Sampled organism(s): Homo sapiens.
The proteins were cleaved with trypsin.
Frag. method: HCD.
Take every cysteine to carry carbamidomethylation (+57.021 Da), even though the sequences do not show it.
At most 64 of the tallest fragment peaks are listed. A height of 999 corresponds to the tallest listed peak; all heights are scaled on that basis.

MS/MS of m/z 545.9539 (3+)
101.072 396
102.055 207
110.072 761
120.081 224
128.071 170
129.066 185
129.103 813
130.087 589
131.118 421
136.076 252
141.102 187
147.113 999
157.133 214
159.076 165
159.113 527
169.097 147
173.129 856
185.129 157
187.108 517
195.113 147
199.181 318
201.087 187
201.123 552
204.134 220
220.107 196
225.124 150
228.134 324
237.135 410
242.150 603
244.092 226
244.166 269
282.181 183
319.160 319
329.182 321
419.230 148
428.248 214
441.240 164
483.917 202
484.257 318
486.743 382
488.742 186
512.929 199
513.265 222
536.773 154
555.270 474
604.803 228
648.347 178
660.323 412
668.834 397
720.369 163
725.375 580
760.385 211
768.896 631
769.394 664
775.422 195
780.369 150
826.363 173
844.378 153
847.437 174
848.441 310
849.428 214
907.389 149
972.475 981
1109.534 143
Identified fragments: Q immonium 101.072, E immonium 102.055, H immonium 110.072, y1-H2O 129.103, y1-NH3 130.087, y1 147.113, a2 159.113, b2-H2O 169.097, internal-SL-CO 173.129, b2 187.108, internal-SL 201.123, internal-QV 228.134, internal-VH 237.135, internal-LQ 242.150, internal-GEG 244.092, b3-H2O 282.181, y3 319.160, internal-SLQ 329.182, b4 428.248, y13^3 483.917, y9^2 486.743, y14^3 512.929, y14^3+i 513.265, y10^2 555.270, y11^2 604.803, y12-NH3^2 660.323, y12^2 668.834, y13^2 725.375, y14^2 768.896, y14^2+i 769.394, y9 972.475, y10 1109.534
Best hit: VSLQVHPDRVGEGDK
Reliability: 99%
Mods: none; Elemental formula: C69H114N22O24; Theoretical neutral mass: 1634.8376 Da; Error: +1.4 ppm; Intensity explained: 69%; Cleavages seen: 8 of 14; Organism: Homo sapiens; Precursor neutral mass: 1634.840 Da; Order not shown by the fragments: P7-E12, G13-D14